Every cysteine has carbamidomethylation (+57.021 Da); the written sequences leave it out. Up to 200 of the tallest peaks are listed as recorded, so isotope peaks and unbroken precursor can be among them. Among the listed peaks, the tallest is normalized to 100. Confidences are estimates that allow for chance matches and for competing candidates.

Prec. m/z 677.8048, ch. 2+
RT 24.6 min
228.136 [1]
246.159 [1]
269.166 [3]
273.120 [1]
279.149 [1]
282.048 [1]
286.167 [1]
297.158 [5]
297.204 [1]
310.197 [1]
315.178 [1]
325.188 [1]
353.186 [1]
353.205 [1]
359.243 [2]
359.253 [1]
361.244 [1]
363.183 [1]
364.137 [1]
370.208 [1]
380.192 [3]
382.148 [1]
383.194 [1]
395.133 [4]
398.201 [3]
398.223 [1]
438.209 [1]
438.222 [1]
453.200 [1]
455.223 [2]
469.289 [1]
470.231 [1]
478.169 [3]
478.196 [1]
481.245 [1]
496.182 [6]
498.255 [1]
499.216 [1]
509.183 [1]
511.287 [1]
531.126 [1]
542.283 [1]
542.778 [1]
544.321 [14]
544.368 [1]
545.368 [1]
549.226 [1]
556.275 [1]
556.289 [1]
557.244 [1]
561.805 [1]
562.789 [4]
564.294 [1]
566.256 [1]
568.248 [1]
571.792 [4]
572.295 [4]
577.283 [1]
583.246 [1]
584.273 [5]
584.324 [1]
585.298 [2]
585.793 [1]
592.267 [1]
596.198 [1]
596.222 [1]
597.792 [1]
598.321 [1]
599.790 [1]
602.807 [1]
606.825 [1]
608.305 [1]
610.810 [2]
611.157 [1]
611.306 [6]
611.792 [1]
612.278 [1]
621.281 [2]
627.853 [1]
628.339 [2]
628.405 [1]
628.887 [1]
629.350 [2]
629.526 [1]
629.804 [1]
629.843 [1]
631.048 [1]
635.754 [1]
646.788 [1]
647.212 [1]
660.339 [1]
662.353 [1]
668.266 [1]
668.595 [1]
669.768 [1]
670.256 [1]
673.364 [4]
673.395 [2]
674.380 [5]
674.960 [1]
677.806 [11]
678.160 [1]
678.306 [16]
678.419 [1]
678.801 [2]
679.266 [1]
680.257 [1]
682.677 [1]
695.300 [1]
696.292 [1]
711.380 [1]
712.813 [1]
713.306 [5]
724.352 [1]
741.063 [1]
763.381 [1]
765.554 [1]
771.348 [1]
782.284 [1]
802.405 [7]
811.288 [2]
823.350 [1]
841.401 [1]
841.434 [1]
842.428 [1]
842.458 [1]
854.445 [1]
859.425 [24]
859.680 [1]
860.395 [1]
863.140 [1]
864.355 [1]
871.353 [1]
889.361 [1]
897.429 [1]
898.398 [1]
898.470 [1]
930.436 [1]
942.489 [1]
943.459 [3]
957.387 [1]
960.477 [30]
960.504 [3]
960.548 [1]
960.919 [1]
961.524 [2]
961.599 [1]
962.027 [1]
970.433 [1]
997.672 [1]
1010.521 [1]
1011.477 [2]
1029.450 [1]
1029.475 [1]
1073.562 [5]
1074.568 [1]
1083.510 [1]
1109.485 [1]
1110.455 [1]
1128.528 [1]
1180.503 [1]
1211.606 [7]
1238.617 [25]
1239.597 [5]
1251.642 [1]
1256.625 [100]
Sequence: NS(ph)LTGEEGQLAR [0.99]
Formula: C51H88N17O24P; Monoisotopic mass: 1353.5926 Da; Explained intensity: 38%; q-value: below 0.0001; From protein: Sphingosine-1-phosphate phosphatase 1 (SGPP1, Q9BX95)
Ion assignments: [(246.159, "y2"), (359.243, "y3"), (544.321, "y5"), (673.364, "y6"), (802.405, "y7"), (859.425, "y8"), (960.477, "y9"), (1073.562, "y10"), (282.048, "b2"), (395.133, "b3"), (496.182, "b4"), (811.288, "b7"), (469.289, "y4-H2O"), (943.459, "y9-NH3"), (571.792, "y11-H3PO4²⁺"), (297.158, "b3-H3PO4"), (398.201, "b4-H3PO4"), (478.169, "b4-H2O"), (455.223, "b5-H3PO4"), (584.273, "b6-H3PO4"), (713.306, "b7-H3PO4"), (898.398, "b9-H3PO4"), (1011.477, "b10-H3PO4"), (677.806, "p²⁺"), (370.208, "internal GQLA"), (572.295, "y11-H3PO4²⁺ 13C"), (678.306, "p²⁺ 13C"), (1074.568, "y10 13C")]

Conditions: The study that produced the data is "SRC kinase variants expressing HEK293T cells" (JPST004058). Organism: Homo sapiens. Experimental condition: strain: HEK293T; material: cell lysate; extract: TiO2 phosphopeptide enrichment. Protein cleavage by trypsin.